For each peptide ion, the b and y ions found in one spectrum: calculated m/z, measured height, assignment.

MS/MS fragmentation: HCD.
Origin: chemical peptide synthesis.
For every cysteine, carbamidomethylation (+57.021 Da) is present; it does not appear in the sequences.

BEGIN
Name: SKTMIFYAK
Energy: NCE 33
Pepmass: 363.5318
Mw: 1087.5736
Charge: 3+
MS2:
peak 147.113 / 1.000 "y1" | peak 159.095 / 0.033 "b3^2" | peak 216.134 / 0.306 "b2"
peak 218.150 / 0.844 "y2" | peak 264.644 / 0.029 "y4^2" | peak 281.157 / 0.073 "b5^2"
peak 317.182 / 0.168 "b3" | peak 381.213 / 0.514 "y3" | peak 448.222 / 0.337 "b4"
peak 528.282 / 0.413 "y4" | peak 561.307 / 0.065 "b5" | peak 641.366 / 0.030 "y5"
END

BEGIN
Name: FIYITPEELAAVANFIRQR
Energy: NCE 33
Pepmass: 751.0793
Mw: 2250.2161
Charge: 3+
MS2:
peak 175.119 / 0.105 "y1" | peak 261.160 / 0.435 "b2" | peak 303.178 / 0.012 "y2"
peak 424.223 / 0.187 "b3" | peak 537.307 / 0.012 "b4" | peak 573.331 / 0.043 "y10^2"
peak 629.873 / 0.086 "y11^2" | peak 694.394 / 0.091 "y12^2" | peak 719.431 / 0.013 "y5"
peak 758.915 / 0.045 "y13^2" | peak 807.442 / 0.977 "y14^2" | peak 857.965 / 0.709 "y15^2"
peak 904.511 / 0.029 "y7" | peak 914.507 / 0.482 "y16^2" | peak 975.030 / 0.019 "b17^2"
peak 996.039 / 1.000 "y17^2" | peak 1003.580 / 0.026 "y8" | peak 1052.581 / 0.024 "y18^2"
END

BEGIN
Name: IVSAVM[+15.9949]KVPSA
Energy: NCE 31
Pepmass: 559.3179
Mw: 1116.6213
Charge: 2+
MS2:
peak 177.087 / 0.112 "y2" | peak 213.160 / 0.527 "b2" | peak 274.140 / 1.000 "y3"
peak 300.192 / 0.113 "b3" | peak 371.229 / 0.112 "b4" | peak 373.208 / 0.082 "y4"
peak 374.207 / 0.175 "y7^2" | peak 501.303 / 0.120 "y5" | peak 648.339 / 0.176 "y6"
peak 745.428 / 0.087 "b7" | peak 747.407 / 0.095 "y7" | peak 844.496 / 0.273 "b8"
peak 905.476 / 0.226 "y9"
END

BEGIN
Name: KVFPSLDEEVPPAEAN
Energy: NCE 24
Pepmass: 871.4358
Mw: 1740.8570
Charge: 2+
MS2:
peak 133.061 / 0.029 "y1" | peak 204.098 / 0.051 "y2" | peak 228.171 / 0.009 "b2"
peak 333.140 / 0.025 "y3" | peak 375.239 / 0.053 "b3" | peak 404.178 / 0.003 "y4"
peak 472.292 / 0.004 "b4" | peak 501.230 / 0.059 "y5" | peak 559.324 / 0.004 "b5"
peak 572.798 / 0.005 "b10^2" | peak 598.283 / 1.000 "y6" | peak 621.324 / 0.025 "b11^2"
peak 669.851 / 0.009 "b12^2" | peak 672.408 / 0.021 "b6" | peak 697.352 / 0.026 "y7"
peak 705.369 / 0.026 "b13^2" | peak 769.891 / 0.067 "b14^2" | peak 787.435 / 0.018 "b7"
peak 805.409 / 0.086 "b15^2" | peak 916.477 / 0.014 "b8" | peak 955.437 / 0.005 "y9"
peak 1045.520 / 0.045 "b9" | peak 1144.589 / 0.732 "b10" | peak 1241.641 / 0.033 "b11"
peak 1367.633 / 0.015 "y13" | peak 1409.731 / 0.023 "b13" | peak 1538.774 / 0.008 "b14"
END

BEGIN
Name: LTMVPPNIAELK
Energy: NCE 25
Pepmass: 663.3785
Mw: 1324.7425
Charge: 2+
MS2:
peak 147.113 / 0.006 "y1" | peak 215.139 / 0.067 "b2" | peak 260.197 / 0.012 "y2"
peak 344.205 / 0.003 "y6^2" | peak 346.180 / 0.151 "b3" | peak 389.239 / 0.003 "y3"
peak 392.732 / 0.001 "y7^2" | peak 441.258 / 0.260 "y8^2" | peak 445.248 / 0.135 "b4"
peak 460.277 / 0.005 "y4" | peak 490.792 / 0.020 "y9^2" | peak 542.301 / 0.004 "b5"
peak 556.313 / 0.005 "y10^2" | peak 573.361 / 0.002 "y5" | peak 687.404 / 0.006 "y6"
peak 784.456 / 0.035 "y7" | peak 866.480 / 0.003 "b8" | peak 881.509 / 1.000 "y8"
peak 980.578 / 0.080 "y9" | peak 1066.560 / 0.002 "b10" | peak 1111.618 / 0.078 "y10"
peak 1179.644 / 0.001 "b11" | peak 1212.666 / 0.007 "y11"
END

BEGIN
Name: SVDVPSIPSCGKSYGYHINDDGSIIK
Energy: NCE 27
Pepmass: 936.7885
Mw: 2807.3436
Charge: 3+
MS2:
peak 147.113 / 0.032 "y1" | peak 187.108 / 0.208 "b2" | peak 260.197 / 0.037 "y2"
peak 302.135 / 0.751 "b3" | peak 401.203 / 0.126 "b4" | peak 517.334 / 0.090 "y5"
peak 556.291 / 0.021 "y10^2" | peak 632.361 / 0.046 "y6" | peak 666.333 / 0.027 "y12^2"
peak 698.372 / 0.017 "b7" | peak 861.431 / 0.065 "y8" | peak 974.515 / 0.052 "y9"
peak 1055.997 / 0.873 "y19^2" | peak 1111.574 / 0.043 "y10" | peak 1112.539 / 0.054 "y20^2"
peak 1156.055 / 0.083 "y21^2" | peak 1204.581 / 1.000 "y22^2" | peak 1254.115 / 0.030 "y23^2"
peak 1311.629 / 0.091 "y24^2" | peak 1331.626 / 0.029 "b25^2" | peak 1331.659 / 0.029 "y12"
peak 1581.754 / 0.032 "y14"
END

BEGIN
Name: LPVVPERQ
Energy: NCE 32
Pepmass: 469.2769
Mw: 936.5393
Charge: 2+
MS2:
peak 147.076 / 0.018 "y1" | peak 211.144 / 0.183 "b2" | peak 265.140 / 0.036 "y4^2"
peak 303.178 / 0.039 "y2" | peak 310.213 / 0.123 "b3" | peak 314.674 / 0.013 "y5^2"
peak 409.281 / 0.038 "b4" | peak 412.735 / 0.212 "y7^2" | peak 432.220 / 0.016 "y3"
peak 529.273 / 1.000 "y4" | peak 628.341 / 0.544 "y5" | peak 727.410 / 0.406 "y6"
peak 824.462 / 0.146 "y7"
END

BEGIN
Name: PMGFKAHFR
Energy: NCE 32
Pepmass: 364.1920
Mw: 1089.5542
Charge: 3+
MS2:
peak 175.119 / 0.818 "y1" | peak 229.101 / 0.044 "b2" | peak 230.127 / 0.184 "y3^2"
peak 265.645 / 0.045 "y4^2" | peak 286.122 / 0.089 "b3" | peak 322.187 / 0.315 "y2"
peak 329.693 / 0.226 "y5^2" | peak 403.227 / 0.089 "y6^2" | peak 431.738 / 0.173 "y7^2"
peak 459.246 / 0.551 "y3" | peak 497.258 / 0.077 "y8^2" | peak 530.283 / 1.000 "y4"
peak 658.378 / 0.388 "y5" | peak 805.447 / 0.080 "y6" | peak 862.468 / 0.172 "y7"
END